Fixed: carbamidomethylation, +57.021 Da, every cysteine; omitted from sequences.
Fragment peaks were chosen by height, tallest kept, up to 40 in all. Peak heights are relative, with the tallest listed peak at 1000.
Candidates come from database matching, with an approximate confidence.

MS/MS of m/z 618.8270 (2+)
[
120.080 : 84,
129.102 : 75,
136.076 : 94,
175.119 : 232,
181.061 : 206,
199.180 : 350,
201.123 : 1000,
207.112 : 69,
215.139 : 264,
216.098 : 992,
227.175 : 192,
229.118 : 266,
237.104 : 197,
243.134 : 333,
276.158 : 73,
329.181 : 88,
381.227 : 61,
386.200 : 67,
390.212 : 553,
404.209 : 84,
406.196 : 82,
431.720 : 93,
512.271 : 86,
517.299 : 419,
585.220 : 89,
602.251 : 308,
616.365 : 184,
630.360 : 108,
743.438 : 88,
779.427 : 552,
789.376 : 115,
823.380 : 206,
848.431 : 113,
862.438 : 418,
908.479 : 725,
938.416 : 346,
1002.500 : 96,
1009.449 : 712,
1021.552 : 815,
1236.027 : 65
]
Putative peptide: SQLEYVLQEK
Probability: 0.99
Modified residues: none; Calculated monoisotopic mass: 1235.6398 Da; Matched intensity: 50%; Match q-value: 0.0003; Protein match: GRIP and coiled-coil domain-containing protein 2-like isoform X1 (LOC113492738, A0A7E5VCZ7); Measured neutral mass: 1235.639 Da; Stretches of unproven order: S1-Q2, E9-K10
Explained peaks: {"b2": 216.098, "y8": 1021.552, "y7": 908.479, "y6²⁺": 390.212, "y6": 779.427, "y4": 517.299, "int. LE": 243.134, "int. LE-CO": 215.139, "y5": 616.365, "imm. Y": 136.076, "b3": 329.181, "y3": 404.209, "int. LEY": 406.196, "y1-H2O": 129.102, "y2": 276.158, "y3-H2O": 386.200}

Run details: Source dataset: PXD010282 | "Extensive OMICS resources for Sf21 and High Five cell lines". Species listed for the study: Spodoptera frugiperda and Trichoplusia ni. Recorded for this sample: strain: High Five; material: cells; extract: tryptic peptides, high pH reversed-phase prefractionated; method: MaxQuant Andromeda peak list, HCD FTMS. Protease: trypsin. The software merged each recognised isotope cluster into one peak at charge 1.